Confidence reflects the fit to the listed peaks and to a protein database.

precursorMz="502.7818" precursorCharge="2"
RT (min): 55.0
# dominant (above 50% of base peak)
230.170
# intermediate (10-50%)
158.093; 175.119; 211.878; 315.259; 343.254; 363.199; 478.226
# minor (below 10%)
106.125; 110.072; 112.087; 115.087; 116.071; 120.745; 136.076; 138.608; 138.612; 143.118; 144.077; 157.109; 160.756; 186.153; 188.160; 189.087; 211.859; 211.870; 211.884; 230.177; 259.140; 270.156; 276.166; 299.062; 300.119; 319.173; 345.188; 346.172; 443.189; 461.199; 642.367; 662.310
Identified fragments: 175.12 y1 +R | 276.17 y2 +T | 363.20 y3 +S | 478.23 y4 +D | 662.31 y6 +PS | 343.25 b1 +[+229.1629]-I | 642.37 b4 +PSD | 157.11 y1-H2O | 158.09 y1-NH3 | 259.14 y2-NH3 | 345.19 y3-H2O | 346.17 y3-NH3 | 461.20 y4-NH3 | 315.26 a1 | 189.09 int. ST | 300.12 int. PSD | 112.09 imm(R-NH3) | 230.17 tag ion
ID: [+229.1629]-IPSDSTR (prob. 99%)
Mods: a TMT 6/10/11-plex tag on the N-terminus
Elemental formula: C39[13C]4H74N11[15N]O15
Matched intensity: 73%
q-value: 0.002
Precursor neutral mass: 1003.549 Da

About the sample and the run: This one is from Drosophila melanogaster. Sample details: material: whole embryos; time: 3-5 h after egg laying (post-MZT); extract: iPOND streptavidin pull-down of EdU-labelled nascent chromatin; multiplexed conditions: EdU pulse and thymidine chase replicates. Enzyme used for proteolysis: trypsin. Which fragmentation method? HCD.